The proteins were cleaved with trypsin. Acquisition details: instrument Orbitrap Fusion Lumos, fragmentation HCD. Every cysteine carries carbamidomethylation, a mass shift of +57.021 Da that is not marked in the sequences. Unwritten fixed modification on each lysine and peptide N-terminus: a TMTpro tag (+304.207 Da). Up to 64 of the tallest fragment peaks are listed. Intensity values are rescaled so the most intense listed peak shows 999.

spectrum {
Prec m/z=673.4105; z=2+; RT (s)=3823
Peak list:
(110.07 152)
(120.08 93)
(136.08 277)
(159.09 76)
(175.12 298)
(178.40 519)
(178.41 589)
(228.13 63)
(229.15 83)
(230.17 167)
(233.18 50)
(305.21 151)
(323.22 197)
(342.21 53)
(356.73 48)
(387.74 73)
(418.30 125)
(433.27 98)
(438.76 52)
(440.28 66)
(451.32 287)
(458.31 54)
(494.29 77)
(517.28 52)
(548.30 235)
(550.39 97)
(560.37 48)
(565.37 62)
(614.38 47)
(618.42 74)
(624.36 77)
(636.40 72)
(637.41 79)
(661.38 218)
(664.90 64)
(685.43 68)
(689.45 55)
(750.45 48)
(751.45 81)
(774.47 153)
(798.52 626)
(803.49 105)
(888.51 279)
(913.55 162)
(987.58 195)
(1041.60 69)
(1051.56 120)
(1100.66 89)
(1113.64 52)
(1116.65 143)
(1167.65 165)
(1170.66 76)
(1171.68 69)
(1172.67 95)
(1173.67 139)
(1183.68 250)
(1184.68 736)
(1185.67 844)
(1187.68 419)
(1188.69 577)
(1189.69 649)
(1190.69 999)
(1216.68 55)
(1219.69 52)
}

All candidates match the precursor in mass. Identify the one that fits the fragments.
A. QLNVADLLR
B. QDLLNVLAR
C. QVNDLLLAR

B: QDLLNVLAR.

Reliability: confident
Annotated peaks:
175.12 y1+
305.21 cleaved tag
342.21 y3-NH3+
433.27 b1+
440.28 int(LLNV)
458.31 y4+
548.30 b2+
661.38 b3+
664.90 p-NH3++
685.43 y6+
774.47 b4+
798.52 y7+
888.51 b5+
913.55 y8+
987.58 b6+
1100.66 b7+